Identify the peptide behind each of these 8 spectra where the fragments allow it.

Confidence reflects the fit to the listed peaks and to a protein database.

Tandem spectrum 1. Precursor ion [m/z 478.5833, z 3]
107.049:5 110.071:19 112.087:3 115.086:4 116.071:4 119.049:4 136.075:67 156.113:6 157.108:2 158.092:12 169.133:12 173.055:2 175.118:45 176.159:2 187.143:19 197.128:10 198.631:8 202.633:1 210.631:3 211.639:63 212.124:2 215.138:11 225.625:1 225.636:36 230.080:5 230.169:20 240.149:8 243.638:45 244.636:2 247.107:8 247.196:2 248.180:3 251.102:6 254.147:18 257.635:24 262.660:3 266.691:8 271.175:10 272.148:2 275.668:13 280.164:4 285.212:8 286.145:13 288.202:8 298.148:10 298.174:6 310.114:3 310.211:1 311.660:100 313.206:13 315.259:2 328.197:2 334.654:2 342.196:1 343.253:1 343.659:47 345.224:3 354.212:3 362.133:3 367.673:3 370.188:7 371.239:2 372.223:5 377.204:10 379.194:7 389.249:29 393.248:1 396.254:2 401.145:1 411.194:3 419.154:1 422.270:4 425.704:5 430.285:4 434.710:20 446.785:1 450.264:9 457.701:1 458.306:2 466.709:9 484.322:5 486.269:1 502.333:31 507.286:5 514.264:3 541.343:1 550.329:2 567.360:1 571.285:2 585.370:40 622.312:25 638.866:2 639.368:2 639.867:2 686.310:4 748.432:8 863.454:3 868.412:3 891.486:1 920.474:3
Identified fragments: 175.12 y1 | 288.20 y2 | 389.25 y3 | 502.33 y4 | 585.37 y5 | 748.43 y6 | 863.45 y7 | 920.47 y8 | 377.20 b1 | 514.26 b2 | 257.64 b2²⁺ | 571.29 b3 | 286.15 b3²⁺ | 686.31 b4 | 343.66 b4²⁺ | 466.71 b6²⁺ | 157.11 y1-H2O | 158.09 y1-NH3 | 271.18 y2-NH3 | 371.24 y3-H2O | 372.22 y3-NH3 | 484.32 y4-H2O | 567.36 y5-H2O | 450.26 b2-CH4SO | 507.29 b3-CH4SO | 622.31 b4-CH4SO | 334.65 b4-H2O²⁺ | 868.41 b6-CH4SO | 457.70 b6-H2O²⁺ | 486.27 a2 | 280.16 internal T[-18.0106]LT-H2O | 298.17 internal T[-18.0106]LT | 310.11 internal HGD | 362.13 internal DYT[-18.0106] | 419.15 internal GDYT[-18.0106] | 110.07 imm H | 112.09 imm R-NH3 | 136.08 imm Y | 230.17 cleaved tag
Call: [+229.1629]-M[+15.9949]HGDYT[-18.0106]LTLR - 0.90
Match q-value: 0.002

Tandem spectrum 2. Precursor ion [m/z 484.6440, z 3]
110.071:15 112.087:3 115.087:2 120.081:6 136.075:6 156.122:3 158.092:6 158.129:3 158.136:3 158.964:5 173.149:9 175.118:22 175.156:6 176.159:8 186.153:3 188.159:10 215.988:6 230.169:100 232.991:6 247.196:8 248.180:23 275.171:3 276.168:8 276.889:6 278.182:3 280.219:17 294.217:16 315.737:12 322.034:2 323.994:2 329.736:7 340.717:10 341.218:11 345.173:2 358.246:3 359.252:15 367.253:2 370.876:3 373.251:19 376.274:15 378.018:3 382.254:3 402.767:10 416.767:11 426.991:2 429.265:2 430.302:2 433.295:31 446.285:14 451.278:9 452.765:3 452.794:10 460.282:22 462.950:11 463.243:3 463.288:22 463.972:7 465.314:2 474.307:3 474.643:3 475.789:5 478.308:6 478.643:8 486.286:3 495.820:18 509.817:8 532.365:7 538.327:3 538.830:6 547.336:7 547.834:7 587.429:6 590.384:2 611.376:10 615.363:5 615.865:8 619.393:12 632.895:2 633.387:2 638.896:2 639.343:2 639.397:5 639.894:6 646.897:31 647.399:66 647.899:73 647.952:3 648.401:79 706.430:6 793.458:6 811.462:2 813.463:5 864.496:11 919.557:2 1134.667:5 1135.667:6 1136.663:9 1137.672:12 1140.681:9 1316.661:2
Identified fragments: 376.27 y1 | 433.30 y2 | 532.37 y3 | 619.39 y4 | 706.43 y5 | 793.46 y6 | 864.50 y7 | 587.43 b1 | 294.22 b1²⁺ | 329.74 b2²⁺ | 373.25 b3²⁺ | 416.77 b4²⁺ | 919.56 b5 | 460.28 b5²⁺ | 509.82 b6²⁺ | 538.33 b7²⁺ | 451.28 b5-H2O²⁺ | 478.31 parent-H2O³⁺ | 230.17 cleaved tag | 478.64 parent-H2O³⁺ M+1 | 538.83 b7²⁺ M+1
Call: [+229.1629]-K[+229.1629]ASSSVGK[+229.1629] selected as M+1 - 0.99
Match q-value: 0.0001

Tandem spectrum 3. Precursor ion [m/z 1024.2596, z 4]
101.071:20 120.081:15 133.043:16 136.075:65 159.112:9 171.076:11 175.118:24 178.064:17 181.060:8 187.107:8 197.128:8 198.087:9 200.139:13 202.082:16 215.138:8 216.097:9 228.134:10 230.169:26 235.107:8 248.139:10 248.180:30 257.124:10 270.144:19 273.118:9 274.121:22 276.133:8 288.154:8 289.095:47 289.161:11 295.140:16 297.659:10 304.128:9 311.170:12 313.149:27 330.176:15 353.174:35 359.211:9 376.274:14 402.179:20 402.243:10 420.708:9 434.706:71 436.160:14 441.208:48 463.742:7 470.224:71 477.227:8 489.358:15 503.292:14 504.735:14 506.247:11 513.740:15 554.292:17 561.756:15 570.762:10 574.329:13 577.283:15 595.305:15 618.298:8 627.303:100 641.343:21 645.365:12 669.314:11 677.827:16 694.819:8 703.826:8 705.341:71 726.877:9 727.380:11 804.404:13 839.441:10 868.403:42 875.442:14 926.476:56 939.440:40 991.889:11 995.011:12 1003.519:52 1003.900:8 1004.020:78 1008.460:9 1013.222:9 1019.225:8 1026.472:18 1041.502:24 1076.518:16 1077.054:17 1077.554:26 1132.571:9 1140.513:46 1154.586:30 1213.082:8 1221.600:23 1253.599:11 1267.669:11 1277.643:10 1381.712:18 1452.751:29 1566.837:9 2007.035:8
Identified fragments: 175.12 y1 | 289.16 y2 | 402.24 y3 | 503.29 y4 | 574.33 y5 | 645.37 y6 | 839.44 y7 | 926.48 y8 | 463.74 y8²⁺ | 1041.50 y9 | 1154.59 y10 | 1267.67 y11 | 1381.71 y12 | 1452.75 y13 | 726.88 y13²⁺ | 1003.52 y18²⁺ | 1077.05 y19²⁺ | 1277.64 y22²⁺ | 359.21 b1 | 506.25 b2 | 577.28 b3 | 705.34 b4 | 868.40 b5 | 939.44 b6 | 1026.47 b7 | 1140.51 b8 | 1253.60 b9 | 995.01 y18-NH3²⁺ | 1132.57 y20-NH3²⁺ | 641.34 b4-CH4SO | 804.40 b5-CH4SO | 875.44 b6-CH4SO | 1008.46 b7-H2O | 1076.52 b8-CH4SO | 270.14 internal TSV-H2O | 273.12 internal ASN | 288.15 internal TSV | 295.14 internal PSQ-H2O | 313.15 internal PSQ | 402.18 internal LC[+57.0215]Q | 436.16 internal C[+57.0215]QF | 441.21 internal PSQQ | 554.29 internal PSQQI | 101.07 imm Q | 120.08 imm F | 133.04 imm C(cam) | 136.08 imm Y | 230.17 cleaved tag | 727.38 y13²⁺ M+1 | 1004.02 y18²⁺ M+1 | 1077.55 y19²⁺ M+1
Call: [+229.1629]-EM[+15.9949]AQYASNITSVLC[+57.0215]QFPSQQIANILDSH[+57.0215]AATLNR - 0.90
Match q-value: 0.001

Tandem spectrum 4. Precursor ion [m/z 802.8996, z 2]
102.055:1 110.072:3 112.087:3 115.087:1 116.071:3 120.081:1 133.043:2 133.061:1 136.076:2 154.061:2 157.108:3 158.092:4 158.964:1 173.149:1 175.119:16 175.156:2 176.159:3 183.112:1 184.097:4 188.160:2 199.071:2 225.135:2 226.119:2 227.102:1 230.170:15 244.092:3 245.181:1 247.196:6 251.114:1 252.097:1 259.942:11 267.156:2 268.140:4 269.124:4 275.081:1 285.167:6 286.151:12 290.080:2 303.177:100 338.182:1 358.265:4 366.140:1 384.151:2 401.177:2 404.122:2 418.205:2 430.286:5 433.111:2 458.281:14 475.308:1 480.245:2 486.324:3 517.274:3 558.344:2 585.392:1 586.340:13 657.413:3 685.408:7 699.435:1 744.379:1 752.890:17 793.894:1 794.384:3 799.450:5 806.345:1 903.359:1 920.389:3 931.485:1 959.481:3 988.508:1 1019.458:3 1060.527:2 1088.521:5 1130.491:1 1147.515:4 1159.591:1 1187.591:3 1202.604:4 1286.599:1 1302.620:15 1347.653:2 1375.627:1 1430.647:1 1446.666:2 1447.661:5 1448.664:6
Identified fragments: 175.12 y1 | 303.18 y2 | 418.21 y3 | 517.27 y4 | 806.35 y6 | 920.39 y7 | 1019.46 y8 | 1147.52 y9 | 458.28 b1 | 586.34 b2 | 685.41 b3 | 799.45 b4 | 959.48 b5 | 480.25 b5²⁺ | 1088.52 b6 | 1187.59 b7 | 1302.62 b8 | 157.11 y1-H2O | 158.09 y1-NH3 | 285.17 y2-H2O | 286.15 y2-NH3 | 401.18 y3-NH3 | 903.36 y7-NH3 | 1130.49 y9-NH3 | 430.29 a1 | 558.34 a2 | 657.41 a3 | 931.49 a5 | 1060.53 a6 | 1159.59 a7 | 793.89 parent-H2O²⁺ | 794.38 parent-NH3²⁺ | 244.09 internal DQ | 275.08 internal NC[+57.0215] | 290.08 internal C[+57.0215]E | 404.12 internal NC[+57.0215]E | 102.06 imm E | 112.09 imm R-NH3 | 133.04 imm C(cam) | 230.17 cleaved tag
Call: [+229.1629]-K[+100.0160]QVNC[+57.0215]EVDQR - 0.90
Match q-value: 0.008

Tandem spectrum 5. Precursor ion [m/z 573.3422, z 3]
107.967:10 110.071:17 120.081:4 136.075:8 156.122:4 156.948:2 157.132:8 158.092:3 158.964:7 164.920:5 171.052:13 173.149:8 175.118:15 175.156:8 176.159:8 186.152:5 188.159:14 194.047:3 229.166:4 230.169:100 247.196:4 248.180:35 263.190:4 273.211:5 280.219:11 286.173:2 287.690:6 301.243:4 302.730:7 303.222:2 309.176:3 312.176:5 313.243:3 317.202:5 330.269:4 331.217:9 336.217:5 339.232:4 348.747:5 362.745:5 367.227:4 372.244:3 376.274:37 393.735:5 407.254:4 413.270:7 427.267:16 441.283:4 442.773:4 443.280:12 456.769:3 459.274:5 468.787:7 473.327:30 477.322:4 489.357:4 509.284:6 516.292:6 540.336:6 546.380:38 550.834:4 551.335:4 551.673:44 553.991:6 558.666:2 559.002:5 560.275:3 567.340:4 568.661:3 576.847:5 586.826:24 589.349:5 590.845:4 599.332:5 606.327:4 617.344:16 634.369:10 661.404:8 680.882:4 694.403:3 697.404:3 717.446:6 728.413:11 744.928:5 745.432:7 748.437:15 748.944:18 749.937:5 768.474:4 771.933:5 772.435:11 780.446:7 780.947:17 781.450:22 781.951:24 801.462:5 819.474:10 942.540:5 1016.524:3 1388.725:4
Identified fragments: 376.27 y1 | 477.32 y2 | 287.69 y3²⁺ | 336.22 y4²⁺ | 768.47 y5 | 372.24 b2 | 443.28 b3 | 540.34 b4 | 273.21 a1 | 230.17 cleaved tag
Call: [+229.1629]-AAAPPQPSPPPTK[+229.1629] selected as M+1 - 0.70

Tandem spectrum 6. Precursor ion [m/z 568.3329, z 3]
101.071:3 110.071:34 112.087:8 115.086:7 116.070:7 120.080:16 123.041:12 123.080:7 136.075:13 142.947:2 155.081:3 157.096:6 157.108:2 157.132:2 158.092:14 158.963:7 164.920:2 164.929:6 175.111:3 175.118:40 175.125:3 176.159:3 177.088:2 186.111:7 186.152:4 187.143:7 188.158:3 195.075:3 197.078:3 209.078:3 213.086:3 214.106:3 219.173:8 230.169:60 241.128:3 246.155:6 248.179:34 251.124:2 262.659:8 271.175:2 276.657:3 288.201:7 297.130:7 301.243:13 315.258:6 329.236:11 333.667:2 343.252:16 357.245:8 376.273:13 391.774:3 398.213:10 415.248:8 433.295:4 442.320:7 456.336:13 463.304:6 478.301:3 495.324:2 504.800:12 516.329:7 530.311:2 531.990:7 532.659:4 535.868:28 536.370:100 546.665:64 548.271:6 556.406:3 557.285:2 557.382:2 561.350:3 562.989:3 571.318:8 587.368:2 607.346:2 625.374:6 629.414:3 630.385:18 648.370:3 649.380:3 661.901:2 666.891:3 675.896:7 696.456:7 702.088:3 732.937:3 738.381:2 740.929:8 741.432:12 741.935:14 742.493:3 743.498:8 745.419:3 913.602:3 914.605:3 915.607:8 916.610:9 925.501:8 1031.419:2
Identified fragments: 175.12 y1 | 288.20 y2 | 630.39 y5 | 745.42 y6 | 343.25 b1 | 456.34 b2 | 557.38 b3 | 357.25 b4²⁺ | 157.11 y1-H2O | 158.09 y1-NH3 | 271.18 y2-NH3 | 925.50 y8-CH4SO | 696.46 b4-NH3 | 648.37 b9-H2O²⁺ | 315.26 a1 | 546.67 parent-CH4SO³⁺ | 101.07 imm Q | 112.09 imm R-NH3 | 230.17 cleaved tag
Call: [+229.1629]-IITRPM[+15.9949]DLQTLR selected as M+1 - 0.98
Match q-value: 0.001

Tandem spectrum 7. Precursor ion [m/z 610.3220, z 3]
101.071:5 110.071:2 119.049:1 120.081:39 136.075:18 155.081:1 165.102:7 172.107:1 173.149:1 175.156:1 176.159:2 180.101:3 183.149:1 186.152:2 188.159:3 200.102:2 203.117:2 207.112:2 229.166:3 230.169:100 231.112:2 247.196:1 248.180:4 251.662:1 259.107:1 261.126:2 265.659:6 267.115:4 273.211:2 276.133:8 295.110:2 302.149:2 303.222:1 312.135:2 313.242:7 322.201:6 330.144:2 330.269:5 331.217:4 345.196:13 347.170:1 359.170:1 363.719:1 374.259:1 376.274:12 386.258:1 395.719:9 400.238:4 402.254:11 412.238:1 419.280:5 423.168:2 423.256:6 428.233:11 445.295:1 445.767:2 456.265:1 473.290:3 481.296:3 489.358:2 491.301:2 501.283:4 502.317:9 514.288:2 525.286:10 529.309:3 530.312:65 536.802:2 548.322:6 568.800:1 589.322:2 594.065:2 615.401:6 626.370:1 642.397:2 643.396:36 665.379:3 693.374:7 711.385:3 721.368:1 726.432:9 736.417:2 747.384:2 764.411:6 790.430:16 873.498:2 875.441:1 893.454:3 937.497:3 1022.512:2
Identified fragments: -
Call: no peptide assigned

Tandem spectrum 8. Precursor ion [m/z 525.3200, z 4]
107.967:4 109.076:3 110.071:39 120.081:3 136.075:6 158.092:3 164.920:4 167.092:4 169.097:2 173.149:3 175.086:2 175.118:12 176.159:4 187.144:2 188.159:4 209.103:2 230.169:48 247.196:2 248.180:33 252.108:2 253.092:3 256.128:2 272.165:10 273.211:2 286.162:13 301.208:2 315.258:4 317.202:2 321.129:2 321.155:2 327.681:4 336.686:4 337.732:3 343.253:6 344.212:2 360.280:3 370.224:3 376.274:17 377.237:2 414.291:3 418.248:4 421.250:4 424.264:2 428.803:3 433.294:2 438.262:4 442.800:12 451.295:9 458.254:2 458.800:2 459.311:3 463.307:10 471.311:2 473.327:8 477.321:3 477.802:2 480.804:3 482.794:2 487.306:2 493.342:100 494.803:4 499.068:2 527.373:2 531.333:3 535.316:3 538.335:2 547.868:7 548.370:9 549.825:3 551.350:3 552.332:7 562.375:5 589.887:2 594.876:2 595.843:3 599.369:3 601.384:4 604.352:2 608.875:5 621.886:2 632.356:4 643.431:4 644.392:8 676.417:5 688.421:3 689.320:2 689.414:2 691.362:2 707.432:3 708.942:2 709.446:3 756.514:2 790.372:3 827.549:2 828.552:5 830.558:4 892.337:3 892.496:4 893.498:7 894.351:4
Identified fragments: 376.27 y1 | 601.38 y3 | 688.42 y4 | 317.20 b1 | 337.73 b2²⁺ | 442.80 b4²⁺ | 547.87 b6²⁺ | 487.31 y2-NH3 | 230.17 cleaved tag | 548.37 b6²⁺ M+1
Call: [+229.1629]-SK[+229.1629]PIPIM[+15.9949]PASPQK[+229.1629] selected as M+1 - 0.60

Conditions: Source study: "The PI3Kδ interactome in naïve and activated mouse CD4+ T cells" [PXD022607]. The sample was taken from Mus musculus. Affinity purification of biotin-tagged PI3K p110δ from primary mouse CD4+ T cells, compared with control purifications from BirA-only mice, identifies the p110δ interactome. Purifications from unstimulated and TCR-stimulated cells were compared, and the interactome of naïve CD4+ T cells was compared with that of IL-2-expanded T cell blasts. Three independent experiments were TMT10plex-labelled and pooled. Sample conditions: material: CD4+ T cell blasts; extract: streptavidin affinity purification; mixed: p110δ-AviTag vs control pull-down, unstimulated vs TCR-stimulated. The protease used was trypsin. The instrument in this experiment was Q Exactive Plus; ions were fragmented by HCD.